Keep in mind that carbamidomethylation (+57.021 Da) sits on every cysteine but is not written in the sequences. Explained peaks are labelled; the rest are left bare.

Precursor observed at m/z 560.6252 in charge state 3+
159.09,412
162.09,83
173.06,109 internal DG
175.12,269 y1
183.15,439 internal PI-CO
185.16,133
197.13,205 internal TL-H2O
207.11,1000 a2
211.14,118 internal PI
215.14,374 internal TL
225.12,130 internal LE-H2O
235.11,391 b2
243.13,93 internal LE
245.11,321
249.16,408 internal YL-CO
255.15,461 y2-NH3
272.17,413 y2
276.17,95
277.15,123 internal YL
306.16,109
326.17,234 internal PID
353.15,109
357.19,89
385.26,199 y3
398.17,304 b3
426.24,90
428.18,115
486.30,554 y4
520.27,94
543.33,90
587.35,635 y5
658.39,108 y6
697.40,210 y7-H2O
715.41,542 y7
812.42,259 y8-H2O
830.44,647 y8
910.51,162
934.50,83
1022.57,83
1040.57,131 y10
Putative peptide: SFYLEPIDGATTLPR 99%
Modified residues: none
Calculated mass: 1678.8566 Da
Bond coverage: 11 of 14
Protein: nitric oxide dioxygenase (MMYC01_207155, A0A175W1X2)
Termini: one end was not made by the enzyme
Residues whose order the peaks leave open: S1-F2, L4-E5, P6-I7

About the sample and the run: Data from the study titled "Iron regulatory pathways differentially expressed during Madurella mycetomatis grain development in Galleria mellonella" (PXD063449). Source organism: Madurella mycetomatis. Experimental condition: strain: MM55; material: mycelia; treatment: iron limitation; time: 7 days; medium: iron-deplete yeast nitrogen base with glucose and glutamine, pH 6.5; extract: SDS lysate, FASP tryptic digest. Proteins were digested with trypsin. Instrument: Q Exactive; fragmentation: HCD.